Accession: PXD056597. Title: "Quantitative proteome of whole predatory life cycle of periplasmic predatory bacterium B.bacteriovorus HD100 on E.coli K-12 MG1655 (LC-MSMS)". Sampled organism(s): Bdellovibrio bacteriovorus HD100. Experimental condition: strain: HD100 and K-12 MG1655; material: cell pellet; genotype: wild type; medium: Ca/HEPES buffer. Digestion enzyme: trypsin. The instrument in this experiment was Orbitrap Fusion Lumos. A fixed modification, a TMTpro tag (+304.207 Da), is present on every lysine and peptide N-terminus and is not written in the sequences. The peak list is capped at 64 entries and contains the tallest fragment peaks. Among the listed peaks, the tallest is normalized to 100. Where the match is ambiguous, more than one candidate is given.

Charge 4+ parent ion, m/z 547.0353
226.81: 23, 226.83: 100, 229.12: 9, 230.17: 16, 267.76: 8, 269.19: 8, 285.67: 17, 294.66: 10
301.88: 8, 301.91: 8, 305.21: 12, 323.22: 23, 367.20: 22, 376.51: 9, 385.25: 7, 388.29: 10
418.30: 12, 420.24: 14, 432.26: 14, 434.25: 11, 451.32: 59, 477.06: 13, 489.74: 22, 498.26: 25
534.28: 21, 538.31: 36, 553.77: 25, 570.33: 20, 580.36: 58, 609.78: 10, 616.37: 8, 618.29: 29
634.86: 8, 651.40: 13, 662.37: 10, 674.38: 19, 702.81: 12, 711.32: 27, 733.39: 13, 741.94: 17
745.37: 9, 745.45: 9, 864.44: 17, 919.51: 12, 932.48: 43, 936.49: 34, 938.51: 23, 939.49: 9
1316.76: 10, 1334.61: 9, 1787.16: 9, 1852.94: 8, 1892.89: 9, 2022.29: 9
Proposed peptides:
1) HQYMNQEADLAEK [very high, 99%]
Elemental formula: C82[13C]14H151N21[15N]4O30S; Theoretical neutral mass: 2184.1130 Da; Precursor mass error: -0.4 ppm; Bond coverage: 10 of 12; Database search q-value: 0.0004; From protein: Uncharacterized protein (Bd2369, Q6MKL9); Protein positions: 394-406; Protein's organism: Bdellovibrio bacteriovorus
Interpreted peaks: y(1) = 451.32 | y(2) = 580.36 | y(3) = 651.40 | b(2) = 570.33 | b(2) 2+ = 285.67 | b(3) = 733.39 | b(3) 2+ = 367.20 | b(4) = 864.44 | b(5) 2+ = 489.74 | b(6) 2+ = 553.77 | b(7) 2+ = 618.29 | b(9) 2+ = 711.32 | b(7)-NH3 2+ = 609.78 | b(9)-NH3 2+ = 702.81 | cleaved tag = 305.21